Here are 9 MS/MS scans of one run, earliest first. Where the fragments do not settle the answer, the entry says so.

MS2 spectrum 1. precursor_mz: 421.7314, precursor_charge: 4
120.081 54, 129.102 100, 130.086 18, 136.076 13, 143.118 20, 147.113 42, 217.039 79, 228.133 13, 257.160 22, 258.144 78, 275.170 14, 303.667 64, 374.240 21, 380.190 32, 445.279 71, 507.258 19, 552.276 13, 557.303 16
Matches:
- LEHIDKFADGIAVQK - fairly confident
Modifications: none
Calculated mass: 1682.8992 Da
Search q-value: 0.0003
Residues whose order the peaks leave open: L1-H3, I4-I11
What each peak is:
120.081 54 <immonium F>, 129.102 100 <y1-H2O+>, 130.086 18 <y1-NH3+>, 136.076 13 <none>, 143.118 20 <none>, 147.113 42 <y1+>, 217.039 79 <none>, 228.133 13 <internal-VQ>, 257.160 22 <y2-H2O+>, 258.144 78 <y2-NH3+>, 275.170 14 <y2+>, 303.667 64 <none>, 374.240 21 <y3+>, 380.190 32 <b3+>, 445.279 71 <y4+>, 507.258 19 <none>, 552.276 13 <none>, 557.303 16 <none>

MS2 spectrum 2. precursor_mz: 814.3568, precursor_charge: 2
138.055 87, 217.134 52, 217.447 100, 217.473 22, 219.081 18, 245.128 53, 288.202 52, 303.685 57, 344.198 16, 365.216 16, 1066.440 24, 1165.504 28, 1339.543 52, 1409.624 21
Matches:
- AM(ox)PFVNQNDDDAFK - fairly confident
Modifications: oxidation on M2
Calculated mass: 1626.6984 Da
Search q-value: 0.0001
Residues whose order the peaks leave open: A1-M2, P3-F4, N6-D11, A12-K14
What each peak is:
138.055 87 <none>, 217.134 52 <none>, 217.447 100 <none>, 217.473 22 <none>, 219.081 18 <b2+>, 245.128 53 <none>, 288.202 52 <none>, 303.685 57 <none>, 344.198 16 <none>, 365.216 16 <y3+>, 1066.440 24 <y9+>, 1165.504 28 <y10+>, 1339.543 52 <none>, 1409.624 21 <y12+>

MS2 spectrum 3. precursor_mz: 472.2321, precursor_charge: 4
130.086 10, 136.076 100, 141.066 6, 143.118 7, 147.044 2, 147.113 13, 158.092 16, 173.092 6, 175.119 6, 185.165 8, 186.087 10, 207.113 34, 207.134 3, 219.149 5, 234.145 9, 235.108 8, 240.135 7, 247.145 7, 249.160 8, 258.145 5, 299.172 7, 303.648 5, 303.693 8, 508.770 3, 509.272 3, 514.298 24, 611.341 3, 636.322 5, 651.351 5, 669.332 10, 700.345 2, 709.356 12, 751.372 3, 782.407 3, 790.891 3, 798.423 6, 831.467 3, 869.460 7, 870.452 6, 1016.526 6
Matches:
- YAAYFDEIRHDGTLSK - fairly confident
Modifications: none
Calculated mass: 1884.9006 Da
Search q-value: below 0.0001
Residues whose order the peaks leave open: Y1-A2, F5-L14
What each peak is:
130.086 10 <y1-NH3+>, 136.076 100 <immonium Y>, 141.066 6 <none>, 143.118 7 <none>, 147.044 2 <none>, 147.113 13 <y1+>, 158.092 16 <none>, 173.092 6 <none>, 175.119 6 <none>, 185.165 8 <none>, 186.087 10 <none>, 207.113 34 <a2+>, 207.134 3 <none>, 219.149 5 <none>, 234.145 9 <y2+>, 235.108 8 <b2+>, 240.135 7 <none>, 247.145 7 <none>, 249.160 8 <none>, 258.145 5 <none>, 299.172 7 <none>, 303.648 5 <none>, 303.693 8 <none>, 508.770 3 <none>, 509.272 3 <none>, 514.298 24 <none>, 611.341 3 <none>, 636.322 5 <none>, 651.351 5 <none>, 669.332 10 <none>, 700.345 2 <y12-H2O++>, 709.356 12 <y12++>, 751.372 3 <none>, 782.407 3 <none>, 790.891 3 <y13++>, 798.423 6 <none>, 831.467 3 <none>, 869.460 7 <none>, 870.452 6 <none>, 1016.526 6 <none>
Looks chimeric with: NAIVFAFHPAAQK (3+), giving 186.087 -> b2+; 299.172 -> b3+; 514.298 -> y5+; 798.423 -> y7+; 869.460 -> y8+; 1016.526 -> y9+

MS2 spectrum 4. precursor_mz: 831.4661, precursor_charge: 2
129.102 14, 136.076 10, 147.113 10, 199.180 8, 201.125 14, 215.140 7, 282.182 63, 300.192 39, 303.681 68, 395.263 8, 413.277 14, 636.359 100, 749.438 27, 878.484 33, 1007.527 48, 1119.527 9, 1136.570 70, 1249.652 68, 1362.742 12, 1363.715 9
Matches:
- LSVILEEEIPNHLR - confident
Modifications: none
Calculated mass: 1660.9148 Da
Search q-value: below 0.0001
Residues whose order the peaks leave open: L1-S2, P10-R14
What each peak is:
129.102 14 <none>, 136.076 10 <none>, 147.113 10 <none>, 199.180 8 <none>, 201.125 14 <b2+>, 215.140 7 <none>, 282.182 63 <b3-H2O+>, 300.192 39 <b3+>, 303.681 68 <none>, 395.263 8 <b4-H2O+>, 413.277 14 <b4+>, 636.359 100 <y5+>, 749.438 27 <y6+>, 878.484 33 <y7+>, 1007.527 48 <y8+>, 1119.527 9 <none>, 1136.570 70 <y9+>, 1249.652 68 <y10+>, 1362.742 12 <y11+>, 1363.715 9 <none>

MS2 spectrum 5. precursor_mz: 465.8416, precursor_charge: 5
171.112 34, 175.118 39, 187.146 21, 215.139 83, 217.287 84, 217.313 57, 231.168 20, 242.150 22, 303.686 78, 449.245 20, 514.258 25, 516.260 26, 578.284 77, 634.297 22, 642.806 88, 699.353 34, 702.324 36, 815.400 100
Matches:
- IMRDVAEILEQMEHAEVRR - fairly confident
Modifications: none
Calculated mass: 2324.1729 Da
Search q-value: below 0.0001
Residues whose order the peaks leave open: I1-D4, V5-E7, M12-R18
What each peak is:
171.112 34 <internal-VA>, 175.118 39 <y1+>, 187.146 21 <none>, 215.139 83 <none>, 217.287 84 <none>, 217.313 57 <none>, 231.168 20 <none>, 242.150 22 <none>, 303.686 78 <none>, 449.245 20 <none>, 514.258 25 <y8++>, 516.260 26 <b4+>, 578.284 77 <y9++>, 634.297 22 <y10-NH3++>, 642.806 88 <y10++>, 699.353 34 <y11++>, 702.324 36 <none>, 815.400 100 <b7+>

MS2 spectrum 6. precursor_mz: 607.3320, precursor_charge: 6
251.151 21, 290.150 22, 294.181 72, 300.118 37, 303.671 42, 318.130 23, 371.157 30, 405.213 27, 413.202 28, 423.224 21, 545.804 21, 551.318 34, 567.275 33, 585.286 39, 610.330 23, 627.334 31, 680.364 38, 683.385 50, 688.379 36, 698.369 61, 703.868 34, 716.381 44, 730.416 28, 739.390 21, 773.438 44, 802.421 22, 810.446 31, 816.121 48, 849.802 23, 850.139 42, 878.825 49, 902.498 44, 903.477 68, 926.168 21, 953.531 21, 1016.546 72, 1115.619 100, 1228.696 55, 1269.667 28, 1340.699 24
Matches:
- TIISETAFAASTQESRPILTGVHLVLTNHKEFK - confident
Modifications: none
Calculated mass: 3637.9468 Da
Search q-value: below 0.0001
Residues whose order the peaks leave open: T1-A7, S15-V22, F32-K33
What each peak is:
251.151 21 <internal-HL>, 290.150 22 <internal-AFA>, 294.181 72 <y2+>, 300.118 37 <internal-SET-H2O>, 303.671 42 <none>, 318.130 23 <internal-SET>, 371.157 30 <none>, 405.213 27 <y3-H2O+>, 413.202 28 <none>, 423.224 21 <y3+>, 545.804 21 <none>, 551.318 34 <y4+>, 567.275 33 <none>, 585.286 39 <none>, 610.330 23 <none>, 627.334 31 <b6-H2O+>, 680.364 38 <none>, 683.385 50 <y11++>, 688.379 36 <y5+>, 698.369 61 <b7-H2O+>, 703.868 34 <none>, 716.381 44 <b7+>, 730.416 28 <y19+++>, 739.390 21 <none>, 773.438 44 <y20+++>, 802.421 22 <y6+>, 810.446 31 <none>, 816.121 48 <y21+++>, 849.802 23 <y22+++>, 850.139 42 <y22+++ iso1>, 878.825 49 <y23+++>, 902.498 44 <y24+++>, 903.477 68 <y7+>, 926.168 21 <y25+++>, 953.531 21 <none>, 1016.546 72 <y8+>, 1115.619 100 <y9+>, 1228.696 55 <y10+>, 1269.667 28 <none>, 1340.699 24 <none>

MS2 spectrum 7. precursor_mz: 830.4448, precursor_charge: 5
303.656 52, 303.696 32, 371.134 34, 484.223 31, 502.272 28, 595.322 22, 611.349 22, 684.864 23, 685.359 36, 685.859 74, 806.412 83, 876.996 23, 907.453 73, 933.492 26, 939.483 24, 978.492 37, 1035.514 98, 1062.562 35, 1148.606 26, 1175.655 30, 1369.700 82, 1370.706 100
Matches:
- QIIEFGNPKPLLATEIPEREHVDLIM(ox)LGATGLNAFER - tentative
What each peak is:
303.656 52 <none>, 303.696 32 <none>, 371.134 34 <none>, 484.223 31 <none>, 502.272 28 <none>, 595.322 22 <none>, 611.349 22 <none>, 684.864 23 <none>, 685.359 36 <none>, 685.859 74 <none>, 806.412 83 <y7+>, 876.996 23 <none>, 907.453 73 <y8+>, 933.492 26 <none>, 939.483 24 <none>, 978.492 37 <y9+>, 1035.514 98 <y10+>, 1062.562 35 <none>, 1148.606 26 <y11+>, 1175.655 30 <none>, 1369.700 82 <none>, 1370.706 100 <b24++>

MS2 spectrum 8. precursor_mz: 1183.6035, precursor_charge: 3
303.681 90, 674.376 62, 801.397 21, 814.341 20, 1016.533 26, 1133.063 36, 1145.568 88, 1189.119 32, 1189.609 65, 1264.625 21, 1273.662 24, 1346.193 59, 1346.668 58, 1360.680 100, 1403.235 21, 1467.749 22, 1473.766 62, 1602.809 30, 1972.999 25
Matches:
- LTGTNEEISNILYQEQLELSKENLDVEATVR - fairly confident
Modifications: none
Calculated mass: 3547.7894 Da
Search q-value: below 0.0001
Residues whose order the peaks leave open: L1-I8, S9-I11, L12-Q14, E15-L17, N23-D25, V26-R31
What each peak is:
303.681 90 <none>, 674.376 62 <y6+>, 801.397 21 <none>, 814.341 20 <none>, 1016.533 26 <y9+>, 1133.063 36 <none>, 1145.568 88 <y10+>, 1189.119 32 <y20++>, 1189.609 65 <none>, 1264.625 21 <none>, 1273.662 24 <y11+>, 1346.193 59 <y23++>, 1346.668 58 <none>, 1360.680 100 <y12+>, 1403.235 21 <none>, 1467.749 22 <none>, 1473.766 62 <y13+>, 1602.809 30 <y14+>, 1972.999 25 <y17+>

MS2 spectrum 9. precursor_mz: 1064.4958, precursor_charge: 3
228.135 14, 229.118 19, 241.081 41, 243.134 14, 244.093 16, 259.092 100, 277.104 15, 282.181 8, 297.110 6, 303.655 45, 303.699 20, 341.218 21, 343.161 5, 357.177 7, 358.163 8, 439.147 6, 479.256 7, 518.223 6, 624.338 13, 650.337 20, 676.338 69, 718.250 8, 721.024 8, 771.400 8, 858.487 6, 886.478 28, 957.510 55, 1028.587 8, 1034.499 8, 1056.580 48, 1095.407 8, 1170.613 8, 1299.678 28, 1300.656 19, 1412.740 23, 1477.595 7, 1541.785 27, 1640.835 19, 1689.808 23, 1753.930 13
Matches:
- YRNLEPLAVNEIEVIEDSEEQEDTVEE - fairly confident
Modifications: none
Calculated mass: 3190.4677 Da
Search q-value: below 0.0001
Residues whose order the peaks leave open: Y1-E5, P6-L7, E16-V25
What each peak is:
228.135 14 <internal-NL>, 229.118 19 <internal-EV>, 241.081 41 <none>, 243.134 14 <internal-LE>, 244.093 16 <internal-NE>, 259.092 100 <y2-H2O+>, 277.104 15 <y2+>, 282.181 8 <internal-PLA>, 297.110 6 <none>, 303.655 45 <none>, 303.699 20 <none>, 341.218 21 <none>, 343.161 5 <internal-VNE>, 357.177 7 <internal-NLE>, 358.163 8 <y3-H2O+>, 439.147 6 <none>, 479.256 7 <b8++>, 518.223 6 <none>, 624.338 13 <none>, 650.337 20 <b11++>, 676.338 69 <b5+>, 718.250 8 <none>, 721.024 8 <none>, 771.400 8 <b13++>, 858.487 6 <none>, 886.478 28 <b7+>, 957.510 55 <b8+>, 1028.587 8 <a9+>, 1034.499 8 <b18-NH3++>, 1056.580 48 <b9+>, 1095.407 8 <none>, 1170.613 8 <b10+>, 1299.678 28 <b11+>, 1300.656 19 <none>, 1412.740 23 <b12+>, 1477.595 7 <none>, 1541.785 27 <b13+>, 1640.835 19 <b14+>, 1689.808 23 <none>, 1753.930 13 <b15+>

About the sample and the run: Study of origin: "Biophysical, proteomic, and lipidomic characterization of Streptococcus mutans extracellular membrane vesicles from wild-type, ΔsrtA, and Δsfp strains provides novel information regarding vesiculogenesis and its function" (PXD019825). Sample origin: Streptococcus mutans serotype C. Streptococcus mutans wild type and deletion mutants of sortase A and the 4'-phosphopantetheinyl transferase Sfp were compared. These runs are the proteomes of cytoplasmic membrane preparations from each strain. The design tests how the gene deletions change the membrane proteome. Bligh and Dyer protein extraction, trypsin/Lys-C digestion, nanoLC on C18 with a 260 min gradient, Q Exactive HF Orbitrap, label-free, data-dependent acquisition. Sample details: material: cytoplasmic membrane; medium: Terleckyj defined medium; genotype: wild type. Proteins were proteolysed with trypsin. Instrument: Q Exactive HF.